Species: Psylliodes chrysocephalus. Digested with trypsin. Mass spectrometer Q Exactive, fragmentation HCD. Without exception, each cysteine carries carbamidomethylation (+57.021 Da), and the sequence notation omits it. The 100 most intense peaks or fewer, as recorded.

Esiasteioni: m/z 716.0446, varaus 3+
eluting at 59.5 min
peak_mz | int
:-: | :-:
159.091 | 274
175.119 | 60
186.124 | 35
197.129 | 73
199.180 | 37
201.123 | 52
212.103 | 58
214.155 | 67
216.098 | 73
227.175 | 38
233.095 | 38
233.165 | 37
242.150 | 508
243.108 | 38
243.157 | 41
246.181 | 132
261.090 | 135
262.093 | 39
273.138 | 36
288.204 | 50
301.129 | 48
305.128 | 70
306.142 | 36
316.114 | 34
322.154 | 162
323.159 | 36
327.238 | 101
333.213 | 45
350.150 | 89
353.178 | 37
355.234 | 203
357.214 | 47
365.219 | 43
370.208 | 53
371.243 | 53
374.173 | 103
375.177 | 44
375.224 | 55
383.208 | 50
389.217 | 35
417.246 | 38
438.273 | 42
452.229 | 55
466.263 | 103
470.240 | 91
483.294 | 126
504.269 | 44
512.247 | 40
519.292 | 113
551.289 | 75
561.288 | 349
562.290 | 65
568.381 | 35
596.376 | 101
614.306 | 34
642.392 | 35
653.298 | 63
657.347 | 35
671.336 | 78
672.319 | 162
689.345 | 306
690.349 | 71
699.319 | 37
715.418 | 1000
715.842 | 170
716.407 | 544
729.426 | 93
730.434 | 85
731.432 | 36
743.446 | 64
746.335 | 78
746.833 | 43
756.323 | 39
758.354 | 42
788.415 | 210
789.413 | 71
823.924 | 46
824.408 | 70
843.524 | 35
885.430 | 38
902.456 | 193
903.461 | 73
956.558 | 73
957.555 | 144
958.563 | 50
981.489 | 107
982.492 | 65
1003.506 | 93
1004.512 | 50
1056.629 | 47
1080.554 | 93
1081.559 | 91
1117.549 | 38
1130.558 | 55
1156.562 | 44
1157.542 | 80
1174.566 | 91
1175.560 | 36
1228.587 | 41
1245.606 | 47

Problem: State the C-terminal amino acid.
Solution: It is lysine (K).

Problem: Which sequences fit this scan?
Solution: AGIIQLFGTAGNTNVQGEEVK
Certainty: firm
Runners-up: n/a

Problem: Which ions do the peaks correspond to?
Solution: 246.18 is y2, 375.22 is y3, 504.27 is y4, 561.29 is y5, 689.35 is y6, 788.42 is y7, 902.46 is y8, 1003.51 is y9, 1117.55 is y10, 1174.57 is y11, 1245.61 is y12, 242.15 is b3, 355.23 is b4, 483.29 is b5, 596.38 is b6, 743.45 is b7, 357.21 is y3-H2O, 671.34 is y6-H2O, 672.32 is y6-NH3, 885.43 is y8-NH3, 1156.56 is y11-H2O, 1157.54 is y11-NH3, 1228.59 is y12-NH3, 614.31 is y12-H2O(2+), 466.26 is b5-NH3, 214.16 is a3, 327.24 is a4, 568.38 is a6, 199.18 is int. II-CO, 216.10 is int. NT, 227.18 is int. II, 243.11 is int. AGN, 306.14 is int. FGT, 316.11 is int. GEE, 389.22 is int. QLF, 562.29 is y5+i, 690.35 is y6+i, 789.41 is y7+i, 903.46 is y8+i, 1004.51 is y9+i, 1175.56 is y11+i
Looks chimeric with: MELVNLSGTIPVR [z=2] - 175.12 is y1, 261.09 is b2, 371.24 is y3, 374.17 is b3, 642.39 is y6, 729.43 is y7, 956.56 is y9